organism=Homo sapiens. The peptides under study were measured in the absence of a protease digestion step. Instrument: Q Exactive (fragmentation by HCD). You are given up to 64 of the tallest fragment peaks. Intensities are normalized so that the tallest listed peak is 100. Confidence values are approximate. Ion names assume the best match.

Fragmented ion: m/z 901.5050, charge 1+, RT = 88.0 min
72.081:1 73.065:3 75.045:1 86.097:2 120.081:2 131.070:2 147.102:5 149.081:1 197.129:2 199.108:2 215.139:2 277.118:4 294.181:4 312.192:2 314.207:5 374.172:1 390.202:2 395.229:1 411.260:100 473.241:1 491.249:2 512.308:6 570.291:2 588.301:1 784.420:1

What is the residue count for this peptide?
The peptide is 8 residues long.

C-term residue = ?
V (valine).

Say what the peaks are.
411.260 (y4), 512.308 (y5), 314.207 (y3), 294.181 (PPV internal), 277.118 (b2), 491.249 (b4), 390.202 (b3), 199.108 (TP internal), 197.129 (PV internal), 312.192 (ITP internal), 215.139 (IT internal), 120.081 (immonium F), 86.097 (immonium L/I), 570.291 (b5-18), 784.420 (b7), 395.229 (TPPV internal), 473.241 (b4-18), 72.081 (immonium V), 588.301 (b5)

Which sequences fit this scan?
FEITPPVV, 99%

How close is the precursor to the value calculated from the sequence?
We calculate m/z 901.5029, so the error is +2.3 ppm.